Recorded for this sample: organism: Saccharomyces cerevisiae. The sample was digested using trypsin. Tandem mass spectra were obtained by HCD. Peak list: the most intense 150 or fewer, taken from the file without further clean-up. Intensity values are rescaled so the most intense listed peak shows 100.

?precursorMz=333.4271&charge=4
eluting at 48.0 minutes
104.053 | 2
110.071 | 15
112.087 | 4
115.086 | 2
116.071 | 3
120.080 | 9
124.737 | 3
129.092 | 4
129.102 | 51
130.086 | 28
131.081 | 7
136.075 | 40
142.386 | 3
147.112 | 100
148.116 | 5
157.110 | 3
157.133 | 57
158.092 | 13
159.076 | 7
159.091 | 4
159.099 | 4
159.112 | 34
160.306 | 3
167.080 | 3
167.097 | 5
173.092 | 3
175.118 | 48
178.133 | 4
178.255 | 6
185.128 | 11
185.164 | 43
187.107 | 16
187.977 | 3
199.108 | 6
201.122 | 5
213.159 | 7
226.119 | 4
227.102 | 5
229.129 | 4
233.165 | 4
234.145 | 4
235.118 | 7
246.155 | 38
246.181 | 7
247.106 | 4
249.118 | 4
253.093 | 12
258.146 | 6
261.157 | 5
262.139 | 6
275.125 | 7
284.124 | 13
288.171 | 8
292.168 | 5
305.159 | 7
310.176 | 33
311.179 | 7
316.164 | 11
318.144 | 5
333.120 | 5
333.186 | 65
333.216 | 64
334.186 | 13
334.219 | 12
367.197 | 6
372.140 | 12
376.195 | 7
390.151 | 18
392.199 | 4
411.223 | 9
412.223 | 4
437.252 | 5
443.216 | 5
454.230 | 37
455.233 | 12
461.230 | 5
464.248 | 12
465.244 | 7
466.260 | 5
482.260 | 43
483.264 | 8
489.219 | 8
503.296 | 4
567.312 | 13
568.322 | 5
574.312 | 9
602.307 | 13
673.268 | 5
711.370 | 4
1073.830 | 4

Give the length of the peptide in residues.
It has 12 residues.

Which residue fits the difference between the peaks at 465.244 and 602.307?
The spacing of 137.063 matches histidine (H), whose residue mass is 137.059.

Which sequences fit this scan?
LVDHHPEGLSAR, probability 99%

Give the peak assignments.
110.07 immonium H, 112.09 immonium R-NH3, 157.11 y1-H2O, 158.09 y1-NH3, 167.10 y3++, 175.12 y1, 185.16 a2, 213.16 b2, 229.13 y2-NH3, 246.16 y2, 258.15 internal GLS, 284.12 internal PEG, 310.18 b3-H2O, 311.18 b3-H2O isotope, 316.16 y3-NH3, 390.15 internal DHH, 437.25 a4, 443.22 b8++, 465.24 b4, 489.22 internal VDHH, 503.30 y5, 574.31 a5, 602.31 b5, 711.37 y7-H2O

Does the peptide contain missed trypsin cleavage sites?
No site was missed.

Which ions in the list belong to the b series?
b2, b4, b5 and b8.

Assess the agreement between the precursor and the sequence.
The calculated m/z comes out at 333.4270, for an error of +0.3 ppm.